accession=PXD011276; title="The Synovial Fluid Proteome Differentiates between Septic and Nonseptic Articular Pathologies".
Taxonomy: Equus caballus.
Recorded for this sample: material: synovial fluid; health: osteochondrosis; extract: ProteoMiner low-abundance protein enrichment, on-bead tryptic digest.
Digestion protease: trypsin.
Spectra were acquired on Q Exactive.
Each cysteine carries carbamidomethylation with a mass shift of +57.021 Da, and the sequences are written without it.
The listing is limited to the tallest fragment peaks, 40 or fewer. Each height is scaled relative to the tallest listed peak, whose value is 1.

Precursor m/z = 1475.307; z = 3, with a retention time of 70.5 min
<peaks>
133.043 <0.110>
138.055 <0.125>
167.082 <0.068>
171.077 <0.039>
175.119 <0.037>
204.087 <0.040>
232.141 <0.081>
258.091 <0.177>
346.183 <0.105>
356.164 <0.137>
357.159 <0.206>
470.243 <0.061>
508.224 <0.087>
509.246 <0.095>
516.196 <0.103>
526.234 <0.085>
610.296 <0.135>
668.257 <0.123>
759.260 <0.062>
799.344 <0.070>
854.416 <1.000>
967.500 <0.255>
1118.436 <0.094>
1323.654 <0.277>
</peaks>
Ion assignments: y1 175.119, y2 232.141, y3 346.183, y4 509.246, y5 610.296, y7 854.416, y8 967.500, y11 1323.654, b3 356.164, b4 516.196, b10 1118.436, b6-H2O 759.260, PC internal 258.091, PCV internal 357.159, PCVL internal 470.243, FTYN internal 526.234, imm. C(cam) 133.043
Candidates, best first:
#1 (-17.03)-QMLCTCLGNGVSCQETAVTQTYGGNSNGEPCVLPFTYNGR 90%
Modifications: cyclisation to pyroglutamate on the N-terminus; Calculated mass: 4422.9072 Da; Intensity explained: 85%; Backbone bonds with an ion: 11 of 39; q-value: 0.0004; Protein match: Fibronectin (FN1, Q28377)